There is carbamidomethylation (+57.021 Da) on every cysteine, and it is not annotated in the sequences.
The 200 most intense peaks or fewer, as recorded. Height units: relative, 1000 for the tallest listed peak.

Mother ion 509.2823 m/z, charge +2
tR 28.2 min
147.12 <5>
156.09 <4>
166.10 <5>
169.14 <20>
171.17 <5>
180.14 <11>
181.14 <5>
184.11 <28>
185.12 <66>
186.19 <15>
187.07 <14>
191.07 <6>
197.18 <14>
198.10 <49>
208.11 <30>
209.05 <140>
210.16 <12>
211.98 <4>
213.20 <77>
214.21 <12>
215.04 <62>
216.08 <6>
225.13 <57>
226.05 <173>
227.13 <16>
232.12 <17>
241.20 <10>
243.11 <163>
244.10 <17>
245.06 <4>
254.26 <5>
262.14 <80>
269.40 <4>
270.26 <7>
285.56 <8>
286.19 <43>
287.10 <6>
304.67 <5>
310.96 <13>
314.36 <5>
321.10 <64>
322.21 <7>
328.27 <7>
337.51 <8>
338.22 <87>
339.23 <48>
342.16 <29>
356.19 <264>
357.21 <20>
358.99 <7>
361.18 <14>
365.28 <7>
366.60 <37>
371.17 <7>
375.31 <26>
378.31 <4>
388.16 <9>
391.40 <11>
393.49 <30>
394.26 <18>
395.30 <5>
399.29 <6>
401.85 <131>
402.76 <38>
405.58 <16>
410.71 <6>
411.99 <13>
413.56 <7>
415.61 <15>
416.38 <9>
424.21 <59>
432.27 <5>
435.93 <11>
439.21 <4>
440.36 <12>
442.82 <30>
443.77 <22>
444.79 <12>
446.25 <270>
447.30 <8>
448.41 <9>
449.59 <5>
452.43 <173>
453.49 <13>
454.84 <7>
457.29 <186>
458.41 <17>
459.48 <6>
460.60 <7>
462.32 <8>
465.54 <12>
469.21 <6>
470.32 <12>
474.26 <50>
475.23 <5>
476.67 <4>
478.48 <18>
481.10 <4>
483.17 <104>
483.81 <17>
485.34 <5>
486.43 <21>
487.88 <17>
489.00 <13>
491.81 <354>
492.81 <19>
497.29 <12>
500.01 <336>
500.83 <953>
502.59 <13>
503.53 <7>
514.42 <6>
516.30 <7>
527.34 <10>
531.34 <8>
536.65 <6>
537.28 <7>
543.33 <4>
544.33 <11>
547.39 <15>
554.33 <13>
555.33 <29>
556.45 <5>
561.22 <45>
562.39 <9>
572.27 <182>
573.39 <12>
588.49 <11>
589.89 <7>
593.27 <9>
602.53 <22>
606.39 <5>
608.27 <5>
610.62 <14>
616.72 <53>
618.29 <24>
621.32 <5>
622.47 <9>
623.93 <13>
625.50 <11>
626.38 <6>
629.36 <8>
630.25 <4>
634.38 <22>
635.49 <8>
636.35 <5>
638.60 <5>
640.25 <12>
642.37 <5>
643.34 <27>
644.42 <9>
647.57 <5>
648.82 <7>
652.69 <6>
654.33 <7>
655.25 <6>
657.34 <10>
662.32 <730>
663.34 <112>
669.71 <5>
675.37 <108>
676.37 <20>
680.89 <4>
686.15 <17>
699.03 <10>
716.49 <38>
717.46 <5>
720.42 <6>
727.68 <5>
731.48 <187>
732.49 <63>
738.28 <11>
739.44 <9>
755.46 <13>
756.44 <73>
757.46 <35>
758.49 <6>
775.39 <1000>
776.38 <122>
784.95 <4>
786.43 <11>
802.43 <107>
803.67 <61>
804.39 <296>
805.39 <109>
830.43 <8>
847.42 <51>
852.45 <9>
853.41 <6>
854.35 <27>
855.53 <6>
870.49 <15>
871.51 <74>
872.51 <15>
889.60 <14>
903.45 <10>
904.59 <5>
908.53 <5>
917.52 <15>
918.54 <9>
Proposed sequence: NKITDAIDK [high, 99%]
Elemental formula: C43H76N12O16 | Monoisotopic mass: 1016.5502 Da | Matched intensity: 48% | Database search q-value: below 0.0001 | From protein: UPF0337 protein SAV1625 (SAV1625, Q99TM4) | Measured neutral mass: 1016.550 Da | Residues whose order the peaks leave open: none
Fragment matches: 215.04 (a(2)+) | 225.13 (b(2)-H2O+) | 226.05 (b(2)-NH3+) | 243.11 (b(2)+) | 262.14 (y(2)+) | 338.22 (b(3)-H2O+) | 356.19 (b(3)+) | 357.21 (b(3)+ isotope) | 375.31 (y(3)+) | 446.25 (y(4)+) | 447.30 (y(4)+ isotope) | 452.43 (y(8)++) | 457.29 (b(4)+) | 458.41 (b(4)+ isotope) | 500.01 (p-H2O++) | 555.33 (b(5)-NH3+) | 556.45 (b(5)-NH3+ isotope) | 561.22 (y(5)+) | 562.39 (y(5)+ isotope) | 572.27 (b(5)+) | 573.39 (b(5)+ isotope) | 643.34 (b(6)+) | 644.42 (b(6)+ isotope) | 662.32 (y(6)+) | 663.34 (y(6)+ isotope) | 756.44 (b(7)+) | 775.39 (y(7)+) | 776.38 (y(7)+ isotope) | 854.35 (b(8)-NH3+) | 855.53 (b(8)-NH3+ isotope) | 871.51 (b(8)+) | 872.51 (b(8)+ isotope)

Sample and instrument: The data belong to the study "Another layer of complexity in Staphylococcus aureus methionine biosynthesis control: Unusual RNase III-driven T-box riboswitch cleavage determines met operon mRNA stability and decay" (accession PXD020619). Species of origin: Staphylococcus aureus subsp. aureus str. Newman. The sample: strain: Newman; material: cells; medium: chemically defined medium without methionine; treatment: methionine addition after methionine deprivation; dose: 10 mM methionine; time: 240 min after methionine addition; method: Orbitrap Elite, label-free. The protein sample was treated with trypsin for digestion. Precursors were fragmented using CID. Expect fragment mass errors of up to 0.5 m/z.